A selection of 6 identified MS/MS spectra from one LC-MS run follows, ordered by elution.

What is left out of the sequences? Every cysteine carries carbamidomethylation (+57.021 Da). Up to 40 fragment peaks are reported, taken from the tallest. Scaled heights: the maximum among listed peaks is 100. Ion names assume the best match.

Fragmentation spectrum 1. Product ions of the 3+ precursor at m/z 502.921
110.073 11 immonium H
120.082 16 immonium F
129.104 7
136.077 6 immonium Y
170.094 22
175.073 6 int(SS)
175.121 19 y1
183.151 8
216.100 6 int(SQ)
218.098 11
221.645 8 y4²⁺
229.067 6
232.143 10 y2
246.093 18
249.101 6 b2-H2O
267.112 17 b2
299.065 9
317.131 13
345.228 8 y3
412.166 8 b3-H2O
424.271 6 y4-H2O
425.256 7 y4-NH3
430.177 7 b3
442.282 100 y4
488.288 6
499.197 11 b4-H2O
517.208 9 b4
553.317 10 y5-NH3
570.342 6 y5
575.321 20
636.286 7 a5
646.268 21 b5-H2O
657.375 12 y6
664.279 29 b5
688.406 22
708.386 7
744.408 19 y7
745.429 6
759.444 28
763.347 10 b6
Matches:
- HEYSFVSSQPLGR	almost certain, 99%
Molecular formula: C67H99N19O21; Protein's organism: Homo sapiens

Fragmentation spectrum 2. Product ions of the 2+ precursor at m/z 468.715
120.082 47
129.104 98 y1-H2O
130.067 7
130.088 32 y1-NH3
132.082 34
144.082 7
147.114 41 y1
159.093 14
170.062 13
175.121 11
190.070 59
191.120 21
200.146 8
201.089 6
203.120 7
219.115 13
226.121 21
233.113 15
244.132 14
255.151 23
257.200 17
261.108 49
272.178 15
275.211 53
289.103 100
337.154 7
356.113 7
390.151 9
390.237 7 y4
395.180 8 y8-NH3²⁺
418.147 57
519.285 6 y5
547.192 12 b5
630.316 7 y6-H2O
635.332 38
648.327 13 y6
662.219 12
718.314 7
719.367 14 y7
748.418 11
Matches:
- (+43.01)-SSAEETAAK	highly likely, 90%
Molecular formula: C36H61N11O18

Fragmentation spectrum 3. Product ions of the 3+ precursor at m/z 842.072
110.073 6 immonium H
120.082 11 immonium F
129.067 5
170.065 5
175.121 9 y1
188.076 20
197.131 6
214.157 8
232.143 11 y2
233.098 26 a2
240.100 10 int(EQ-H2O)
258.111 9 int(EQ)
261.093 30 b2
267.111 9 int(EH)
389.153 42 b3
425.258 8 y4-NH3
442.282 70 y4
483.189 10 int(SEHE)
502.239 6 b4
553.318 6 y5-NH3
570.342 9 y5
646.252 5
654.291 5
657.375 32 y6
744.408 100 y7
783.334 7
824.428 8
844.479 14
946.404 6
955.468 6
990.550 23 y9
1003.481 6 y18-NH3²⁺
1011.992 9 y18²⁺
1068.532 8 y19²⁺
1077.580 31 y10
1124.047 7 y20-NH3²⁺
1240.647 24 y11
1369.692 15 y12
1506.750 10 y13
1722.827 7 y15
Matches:
- MEQINSVSEHEYSFVSSQPLGR	almost certain, 99%
Molecular formula: C108H166N30O38S; Protein's organism: Homo sapiens

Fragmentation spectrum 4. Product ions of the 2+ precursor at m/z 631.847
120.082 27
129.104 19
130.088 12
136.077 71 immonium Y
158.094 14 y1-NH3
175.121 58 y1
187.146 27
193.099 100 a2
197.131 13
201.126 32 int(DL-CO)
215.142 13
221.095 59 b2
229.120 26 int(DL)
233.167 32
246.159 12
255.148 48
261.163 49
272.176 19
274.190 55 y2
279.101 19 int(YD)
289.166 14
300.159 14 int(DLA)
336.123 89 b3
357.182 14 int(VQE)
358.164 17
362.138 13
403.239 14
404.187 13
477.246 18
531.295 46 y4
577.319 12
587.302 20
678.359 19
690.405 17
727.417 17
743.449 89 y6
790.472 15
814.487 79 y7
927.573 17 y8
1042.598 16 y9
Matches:
- GYDLALVQEVR	almost certain, 99%
Molecular formula: C56H91N15O18; Protein's organism: Homo sapiens

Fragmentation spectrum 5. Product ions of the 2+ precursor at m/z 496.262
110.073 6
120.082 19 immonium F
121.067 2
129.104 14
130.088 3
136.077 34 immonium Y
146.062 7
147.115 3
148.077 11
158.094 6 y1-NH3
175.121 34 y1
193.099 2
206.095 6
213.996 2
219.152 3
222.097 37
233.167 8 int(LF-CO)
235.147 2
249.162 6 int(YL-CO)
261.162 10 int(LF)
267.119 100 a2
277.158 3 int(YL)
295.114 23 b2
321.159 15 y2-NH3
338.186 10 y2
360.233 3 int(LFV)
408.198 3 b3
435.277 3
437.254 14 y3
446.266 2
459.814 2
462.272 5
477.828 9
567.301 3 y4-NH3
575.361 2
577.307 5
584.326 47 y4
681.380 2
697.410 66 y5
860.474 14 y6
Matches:
- MYLFVYR	almost certain, 99%
Molecular formula: C49H70N10O10S; Protein's organism: Homo sapiens

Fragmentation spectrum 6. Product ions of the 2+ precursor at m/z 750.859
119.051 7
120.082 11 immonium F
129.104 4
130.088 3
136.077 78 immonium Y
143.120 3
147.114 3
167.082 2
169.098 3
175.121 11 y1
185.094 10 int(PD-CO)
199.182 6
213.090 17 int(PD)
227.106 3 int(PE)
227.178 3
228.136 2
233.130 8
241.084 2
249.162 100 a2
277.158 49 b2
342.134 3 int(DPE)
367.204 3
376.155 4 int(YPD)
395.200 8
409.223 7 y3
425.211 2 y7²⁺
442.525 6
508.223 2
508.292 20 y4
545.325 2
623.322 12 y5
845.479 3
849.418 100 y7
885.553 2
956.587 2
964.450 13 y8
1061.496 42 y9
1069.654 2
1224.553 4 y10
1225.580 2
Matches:
- YLYPDPEDVFSR	almost certain, 99%
Molecular formula: C70H97N15O22; Protein's organism: Homo sapiens

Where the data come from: Sample: Homo sapiens. The experiment used HCD for fragmentation.